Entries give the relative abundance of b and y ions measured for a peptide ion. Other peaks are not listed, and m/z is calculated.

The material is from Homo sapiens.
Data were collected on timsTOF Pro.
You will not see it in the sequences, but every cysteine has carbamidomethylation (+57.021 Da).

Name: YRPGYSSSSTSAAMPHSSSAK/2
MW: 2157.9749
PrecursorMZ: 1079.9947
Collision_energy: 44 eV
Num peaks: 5
305.182 999 y3
320.172 162 b2
479.246 125 y5
616.305 275 y6
713.358 362 y7

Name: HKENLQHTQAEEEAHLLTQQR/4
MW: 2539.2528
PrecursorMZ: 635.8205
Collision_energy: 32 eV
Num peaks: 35
266.161 159 b2
303.178 128 y2
395.204 271 b3
431.236 321 y3
444.228 325 b7^2
448.259 414 y7^2
483.778 256 y8^2
494.752 298 b8^2
509.247 85 b4
532.284 445 y4
548.299 228 y9^2
558.781 163 b9^2
594.299 50 b10^2
612.820 174 y10^2
622.331 170 b5
645.368 569 y5
658.821 260 b11^2
677.341 380 y11^2
712.860 240 y12^2
723.342 232 b12^2
750.389 85 b6
758.452 999 y6
776.889 244 y13^2
787.863 616 b13^2
823.382 201 b14^2
827.413 244 y14^2
887.448 294 b7
895.511 240 y7
895.943 112 y15^2
966.548 147 y8
1016.514 112 y17^2
1095.591 147 y9
1119.549 120 b19^2
1353.676 89 y11
1424.713 155 y12

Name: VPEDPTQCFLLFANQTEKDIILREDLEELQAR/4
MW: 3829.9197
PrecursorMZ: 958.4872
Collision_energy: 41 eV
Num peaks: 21
197.128 488 b2
326.171 344 b3
441.198 999 b4
487.299 448 y4
538.251 471 b5
616.341 80 y5
639.298 200 b6
745.384 456 y6
767.357 216 b7
799.449 200 y13^2
856.963 168 y14^2
858.468 224 y7
927.388 88 b8
985.531 360 y16^2
1036.055 408 y17^2
1157.106 416 y19^2
1187.540 416 b10
1192.624 88 y20^2
1258.639 248 y10
1266.159 464 y21^2
1447.693 104 b12

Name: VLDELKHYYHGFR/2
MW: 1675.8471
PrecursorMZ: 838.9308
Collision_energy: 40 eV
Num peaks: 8
328.187 802 b3
379.209 884 y3
516.268 999 y4
570.313 573 b5
679.331 688 y5
842.394 770 y6
979.453 459 y7
1107.548 197 y8